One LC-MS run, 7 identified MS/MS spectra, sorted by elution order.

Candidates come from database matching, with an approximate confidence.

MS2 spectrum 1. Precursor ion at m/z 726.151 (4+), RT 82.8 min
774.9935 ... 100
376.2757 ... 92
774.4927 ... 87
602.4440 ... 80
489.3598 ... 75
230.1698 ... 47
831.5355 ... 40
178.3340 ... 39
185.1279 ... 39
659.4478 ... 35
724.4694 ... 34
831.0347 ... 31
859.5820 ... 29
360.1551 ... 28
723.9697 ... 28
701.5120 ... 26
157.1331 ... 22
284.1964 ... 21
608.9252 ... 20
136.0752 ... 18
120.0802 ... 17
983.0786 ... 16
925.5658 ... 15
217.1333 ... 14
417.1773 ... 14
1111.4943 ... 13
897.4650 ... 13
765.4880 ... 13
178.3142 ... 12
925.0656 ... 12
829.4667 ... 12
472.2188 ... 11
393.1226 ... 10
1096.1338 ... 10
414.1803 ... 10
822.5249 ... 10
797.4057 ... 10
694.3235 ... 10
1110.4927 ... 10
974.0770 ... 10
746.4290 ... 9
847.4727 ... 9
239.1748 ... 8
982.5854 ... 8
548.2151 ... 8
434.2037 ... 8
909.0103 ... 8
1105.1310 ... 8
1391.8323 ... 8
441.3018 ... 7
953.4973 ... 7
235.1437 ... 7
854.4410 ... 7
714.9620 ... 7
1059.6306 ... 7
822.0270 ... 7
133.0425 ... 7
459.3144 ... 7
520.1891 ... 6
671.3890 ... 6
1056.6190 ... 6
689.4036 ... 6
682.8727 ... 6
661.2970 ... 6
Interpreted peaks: F immonium = 120.08, C(cam) immonium = 133.04, Y immonium = 136.08, a2 = 157.13, b2 = 185.13, intact tag = 230.17, b3 = 284.20, int. PFD = 360.16, y1 = 376.28, int. PFDG = 417.18, int. TK[TMT6plex]-18 = 441.30, int. TK[TMT6plex] = 459.31, y2 = 489.36, int. C[Carbamidomethyl]PFD = 520.19, int. PFDGM = 548.22, y3 = 602.44, y7^2 = 608.93, y8^2 = 659.45, int. PFDGMI = 661.30, int. TETK[TMT6plex] = 689.40, b6 = 694.32, y4 = 701.51, y9-18^2 = 714.96, y9^2 = 723.97, y9^2 13C = 724.47, y10-18^2 = 765.49, y10^2 = 774.49, y10^2 13C = 774.99, y11-18^2 = 822.03, y11-17^2 = 822.52, y11^2 = 831.03, y11^2 13C = 831.54, y6 = 859.58, y13^2 = 925.07, y13^2 13C = 925.57, y14^2 = 982.59, y14^2 13C = 983.08, y16-17^2 = 1096.13, b10 = 1110.49, b10 13C = 1111.49
Suggested sequence: IAVYSC[Carbamidomethyl]PFDGMITETK[TMT6plex]GTVLIK[TMT6plex] [99%]

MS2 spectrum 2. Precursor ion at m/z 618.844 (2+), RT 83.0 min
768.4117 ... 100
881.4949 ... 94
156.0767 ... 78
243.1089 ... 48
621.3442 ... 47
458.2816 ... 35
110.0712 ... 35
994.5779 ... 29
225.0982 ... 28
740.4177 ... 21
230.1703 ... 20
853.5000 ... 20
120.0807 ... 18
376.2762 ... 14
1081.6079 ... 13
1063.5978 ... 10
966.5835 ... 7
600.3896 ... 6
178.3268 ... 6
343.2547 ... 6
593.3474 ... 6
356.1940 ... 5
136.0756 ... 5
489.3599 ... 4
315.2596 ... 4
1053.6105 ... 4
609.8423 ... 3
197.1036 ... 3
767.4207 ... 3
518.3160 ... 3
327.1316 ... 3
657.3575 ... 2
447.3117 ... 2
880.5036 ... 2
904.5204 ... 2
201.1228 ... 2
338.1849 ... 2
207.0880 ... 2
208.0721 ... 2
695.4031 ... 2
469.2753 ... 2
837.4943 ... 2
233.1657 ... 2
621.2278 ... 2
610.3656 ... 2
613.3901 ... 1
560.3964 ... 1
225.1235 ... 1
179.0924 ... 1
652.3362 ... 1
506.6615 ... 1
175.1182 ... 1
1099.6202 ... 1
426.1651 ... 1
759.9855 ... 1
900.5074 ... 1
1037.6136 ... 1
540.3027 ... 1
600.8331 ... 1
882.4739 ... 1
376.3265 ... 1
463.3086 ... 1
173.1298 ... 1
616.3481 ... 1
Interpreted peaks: H immonium = 110.07, F immonium = 120.08, Y immonium = 136.08, y1 = 156.08, int. LS-28 = 173.13, int. LS = 201.12, y2-18 = 225.10, intact tag = 230.17, y2 = 243.11, a1 = 315.26, y3-18 = 338.18, b1 = 343.25, y3 = 356.19, int. DYF = 426.17, b2 = 458.28, y4 = 469.28, a3 = 593.35, parent-18^2 = 609.84, y5 = 616.35, b3 = 621.34, a4 = 740.42, b4 = 768.41, a5 = 853.50, b5 = 881.49, a6 = 966.58, b6 = 994.58, b7-18 = 1063.60, b7 = 1081.61
Suggested sequence: [TMT6plex]-LDYFLLSH [99%]

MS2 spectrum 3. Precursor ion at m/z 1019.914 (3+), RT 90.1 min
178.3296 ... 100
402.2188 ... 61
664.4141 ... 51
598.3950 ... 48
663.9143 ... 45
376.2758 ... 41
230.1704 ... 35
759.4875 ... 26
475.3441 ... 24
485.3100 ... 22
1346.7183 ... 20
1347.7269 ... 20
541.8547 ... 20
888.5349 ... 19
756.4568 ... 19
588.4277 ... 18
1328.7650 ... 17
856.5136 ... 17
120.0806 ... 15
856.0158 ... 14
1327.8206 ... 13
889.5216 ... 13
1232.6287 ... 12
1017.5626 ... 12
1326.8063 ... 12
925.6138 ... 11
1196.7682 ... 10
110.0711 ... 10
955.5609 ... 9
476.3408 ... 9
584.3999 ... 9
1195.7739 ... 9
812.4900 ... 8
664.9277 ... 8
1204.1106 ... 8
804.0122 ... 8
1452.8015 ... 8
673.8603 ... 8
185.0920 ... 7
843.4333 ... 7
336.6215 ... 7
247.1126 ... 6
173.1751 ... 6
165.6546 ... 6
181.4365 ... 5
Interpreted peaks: int. PS = 185.09, intact tag = 230.17, y1 = 376.28, b2 = 402.22, y2 = 475.34, b5^2 = 485.31, b6^2 = 541.85, y3 = 588.43, b7^2 = 598.40, b8^2 = 663.91, b8^2 13C = 664.41, y10^2 = 673.86, y5 = 759.49, b12^2 = 856.02, b12^2 13C = 856.51, y6 = 888.53, int. PIK[TMT6plex]ILM = 925.61, b7 = 1195.77, b7 13C = 1196.77, y9-17 = 1232.63, y10 = 1346.72, y10 13C = 1347.73
Suggested sequence: [TMT6plex]-GDPIK[TMT6plex]ILMPSLSPTMEEGNIVK[TMT6plex] picked at isotope +1 [99%]

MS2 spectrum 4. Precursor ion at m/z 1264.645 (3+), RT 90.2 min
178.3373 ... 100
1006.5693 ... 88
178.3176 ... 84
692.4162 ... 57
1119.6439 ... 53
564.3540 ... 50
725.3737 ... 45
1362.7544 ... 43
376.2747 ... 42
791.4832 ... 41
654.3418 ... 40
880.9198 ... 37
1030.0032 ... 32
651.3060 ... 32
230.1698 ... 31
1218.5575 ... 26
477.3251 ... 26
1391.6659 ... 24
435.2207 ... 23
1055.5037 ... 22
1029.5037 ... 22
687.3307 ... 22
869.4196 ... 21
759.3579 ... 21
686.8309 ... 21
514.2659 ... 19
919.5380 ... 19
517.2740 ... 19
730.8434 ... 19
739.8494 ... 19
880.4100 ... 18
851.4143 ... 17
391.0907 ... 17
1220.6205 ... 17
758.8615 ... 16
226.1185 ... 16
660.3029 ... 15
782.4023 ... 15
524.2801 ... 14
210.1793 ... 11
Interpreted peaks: int. PQ = 226.12, intact tag = 230.17, y1 = 376.27, b7^2 = 435.22, y2 = 477.33, b3 = 517.27, int. PQLNA = 524.28, y3 = 564.35, b10-18^2 = 651.31, b4 = 654.34, b10^2 = 660.30, b11-18^2 = 686.83, b11-18^2 13C = 687.33, y4 = 692.42, b5 = 725.37, b13-18^2 = 758.86, b13-18^2 13C = 759.36, b6 = 782.40, y5 = 791.48, b7-18 = 851.41, b7 = 869.42, b15^2 = 880.41, y6 = 919.54, y7 = 1006.57, b18^2 = 1029.50, b18^2 13C = 1030.00, b8 = 1055.50, y8 = 1119.64, b9 = 1218.56, y10 = 1362.75
Suggested sequence: [TMT6plex]-EASHAGSWYTASGPQLNAQLEGWLSQVQSTK[TMT6plex] picked at isotope +2 [95%]

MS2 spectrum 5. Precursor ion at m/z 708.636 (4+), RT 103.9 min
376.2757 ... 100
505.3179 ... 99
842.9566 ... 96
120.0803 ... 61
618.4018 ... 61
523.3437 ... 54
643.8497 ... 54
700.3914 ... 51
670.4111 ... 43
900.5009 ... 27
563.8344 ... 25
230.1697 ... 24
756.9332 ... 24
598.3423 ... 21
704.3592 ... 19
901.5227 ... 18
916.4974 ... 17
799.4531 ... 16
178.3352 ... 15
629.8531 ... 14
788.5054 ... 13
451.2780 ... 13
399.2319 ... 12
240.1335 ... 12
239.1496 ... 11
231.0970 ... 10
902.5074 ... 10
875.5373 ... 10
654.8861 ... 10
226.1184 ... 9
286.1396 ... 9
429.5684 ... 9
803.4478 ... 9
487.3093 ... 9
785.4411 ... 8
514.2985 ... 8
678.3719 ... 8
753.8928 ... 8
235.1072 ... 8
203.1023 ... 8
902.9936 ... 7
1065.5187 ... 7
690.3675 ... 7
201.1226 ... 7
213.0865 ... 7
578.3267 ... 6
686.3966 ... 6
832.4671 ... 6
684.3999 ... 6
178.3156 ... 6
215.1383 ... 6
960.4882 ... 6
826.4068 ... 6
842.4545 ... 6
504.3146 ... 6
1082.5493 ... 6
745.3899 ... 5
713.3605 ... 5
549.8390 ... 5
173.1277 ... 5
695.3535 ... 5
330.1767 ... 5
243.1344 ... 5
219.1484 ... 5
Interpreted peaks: F immonium = 120.08, int. VT-28 = 173.13, int. VT = 201.12, int. TE-28 = 203.10, int. TE-18 = 213.09, int. PQ = 226.12, intact tag = 230.17, int. TE = 231.10, int. LGD = 286.14, y1 = 376.28, b4^2 = 451.28, y2 = 523.34, b6^2 = 563.83, b7^2 = 643.85, y3 = 670.41, b8^2 = 700.39, b9^2 = 756.93, b10^2 = 785.44, y4 = 799.45, b11^2 = 842.96, y5 = 900.50, b12^2 = 916.50
Suggested sequence: [TMT6plex]-K[TMT6plex]AENPQC[Carbamidomethyl]LLGDFVTEFFK[TMT6plex] picked at isotope +1 [90%]

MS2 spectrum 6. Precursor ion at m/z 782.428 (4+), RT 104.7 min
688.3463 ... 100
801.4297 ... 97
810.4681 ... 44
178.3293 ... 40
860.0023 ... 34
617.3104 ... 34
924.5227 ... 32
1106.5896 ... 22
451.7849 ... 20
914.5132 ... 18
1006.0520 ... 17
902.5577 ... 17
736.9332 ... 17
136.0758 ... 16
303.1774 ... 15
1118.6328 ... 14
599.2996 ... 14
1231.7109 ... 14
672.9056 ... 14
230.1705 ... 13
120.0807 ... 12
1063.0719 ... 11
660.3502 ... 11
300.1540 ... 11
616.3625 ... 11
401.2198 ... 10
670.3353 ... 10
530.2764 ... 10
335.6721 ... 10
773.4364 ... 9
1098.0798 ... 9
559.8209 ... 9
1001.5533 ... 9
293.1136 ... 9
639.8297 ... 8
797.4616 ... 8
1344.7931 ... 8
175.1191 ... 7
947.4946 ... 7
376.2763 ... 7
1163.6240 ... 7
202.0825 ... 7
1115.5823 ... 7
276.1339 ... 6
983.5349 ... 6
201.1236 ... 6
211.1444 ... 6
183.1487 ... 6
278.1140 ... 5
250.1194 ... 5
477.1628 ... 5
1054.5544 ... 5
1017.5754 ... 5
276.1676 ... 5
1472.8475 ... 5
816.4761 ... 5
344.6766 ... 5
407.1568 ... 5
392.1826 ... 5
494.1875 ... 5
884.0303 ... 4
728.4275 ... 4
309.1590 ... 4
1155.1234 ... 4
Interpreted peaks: F immonium = 120.08, Y immonium = 136.08, y1 = 175.12, int. LS = 201.12, int. NS = 202.08, intact tag = 230.17, int. NY-28 = 250.12, int. FQ = 276.13, int. NY = 278.11, int. YE = 293.11, y2 = 303.18, int. YEV = 392.18, int. NYE = 407.16, y5^2 = 451.78, int. SNYE = 494.19, b3 = 530.28, y7^2 = 559.82, b4-18 = 599.30, y8^2 = 616.36, b4 = 617.31, a5 = 660.35, b5-18 = 670.34, y9^2 = 672.91, b5 = 688.35, y10-17^2 = 728.43, y10^2 = 736.93, a6 = 773.44, b6 = 801.43, y11^2 = 810.47, y12^2 = 860.00, y5 = 902.56, b7 = 914.51, y13^2 = 924.52, b8-18 = 983.53, b8 = 1001.55, y14^2 = 1006.05, y6 = 1017.58, y15-17^2 = 1054.55, y15^2 = 1063.07, y16-17^2 = 1098.08, y16^2 = 1106.59, b9 = 1115.58, y7 = 1118.63, y8 = 1231.71, y9 = 1344.79, y10 = 1472.85
Suggested sequence: [TMT6plex]-DANSALLSNYEVFQLLTDLK[TMT6plex]EQR picked at isotope +1 [99%]

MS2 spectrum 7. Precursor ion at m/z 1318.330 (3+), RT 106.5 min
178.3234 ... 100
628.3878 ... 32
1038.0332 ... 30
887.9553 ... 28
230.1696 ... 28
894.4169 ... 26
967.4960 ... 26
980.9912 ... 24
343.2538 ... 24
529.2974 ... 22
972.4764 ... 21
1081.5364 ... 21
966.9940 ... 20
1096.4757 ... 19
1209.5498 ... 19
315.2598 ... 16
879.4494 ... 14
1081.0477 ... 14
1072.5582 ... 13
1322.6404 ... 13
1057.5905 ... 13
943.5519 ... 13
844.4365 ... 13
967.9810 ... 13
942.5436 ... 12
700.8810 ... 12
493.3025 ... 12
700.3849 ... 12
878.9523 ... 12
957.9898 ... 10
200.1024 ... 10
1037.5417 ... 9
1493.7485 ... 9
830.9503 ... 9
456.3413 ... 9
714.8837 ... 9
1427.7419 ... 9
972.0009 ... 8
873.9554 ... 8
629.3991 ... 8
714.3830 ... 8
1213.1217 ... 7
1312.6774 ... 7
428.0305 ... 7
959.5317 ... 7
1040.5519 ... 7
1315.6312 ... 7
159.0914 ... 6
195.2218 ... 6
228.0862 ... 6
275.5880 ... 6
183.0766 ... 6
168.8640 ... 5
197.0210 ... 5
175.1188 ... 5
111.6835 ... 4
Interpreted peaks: W immonium = 159.09, y1 = 175.12, intact tag = 230.17, a1 = 315.26, b1 = 343.25, b2 = 456.34, b8^2 = 529.30, b4 = 628.39, b11^2 = 714.38, b11^2 13C = 714.88, b13^2 = 844.44, b14-18^2 = 878.95, b14-17^2 = 879.45, b14^2 = 887.96, y7 = 894.42, b7 = 942.54, b7 13C = 943.55, b15-18^2 = 972.00, b15-17^2 = 972.48, b15^2 = 980.99, b16^2 = 1037.54, b8-17 = 1040.55, b8 = 1057.59, b17^2 = 1081.05, y9 = 1096.48, y10 = 1209.55, y11 = 1322.64, b11 = 1427.74
Suggested sequence: [TMT6plex]-IIGDGTRDPC[Carbamidomethyl]LPYSWISPTTGIIISDLTMEMNR picked at isotope +1 [99%]

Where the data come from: Source species: Homo sapiens. Sample details: material: cultured cells. The digesting enzyme was trypsin. Instrument: Orbitrap Fusion Lumos (fragmentation by HCD).